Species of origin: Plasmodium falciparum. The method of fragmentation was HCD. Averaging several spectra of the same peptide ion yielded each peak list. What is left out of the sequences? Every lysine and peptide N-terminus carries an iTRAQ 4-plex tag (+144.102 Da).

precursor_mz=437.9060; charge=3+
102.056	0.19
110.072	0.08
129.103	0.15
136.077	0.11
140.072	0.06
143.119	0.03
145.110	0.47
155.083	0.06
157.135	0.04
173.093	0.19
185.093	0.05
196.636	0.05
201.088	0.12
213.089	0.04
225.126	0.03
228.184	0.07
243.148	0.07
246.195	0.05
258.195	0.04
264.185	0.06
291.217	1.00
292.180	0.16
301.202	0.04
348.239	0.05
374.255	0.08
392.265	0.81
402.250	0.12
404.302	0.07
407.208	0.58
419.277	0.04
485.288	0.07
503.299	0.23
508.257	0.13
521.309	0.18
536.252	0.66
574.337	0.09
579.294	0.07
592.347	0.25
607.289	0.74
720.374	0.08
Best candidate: FDEAIAETK
Certainty: 99%
Elemental formula: C53[13C]6H94N12[15N]2O19
Theoretical neutral mass: 1310.6962 Da
Ions assigned:
y1 291.217
y2 392.265
y2++ 196.636
y3 521.309
y4 592.347
b1 292.180
b2 407.208
b3 536.252
b4 607.289
b5 720.374
y2-H2O 374.255
y3-H2O 503.299
y4-H2O 574.337
a1 264.185
a3 508.257
a4 579.294
internal-EA-CO 173.093
internal-EA 201.088
imm. E 102.056
tag ion 145.110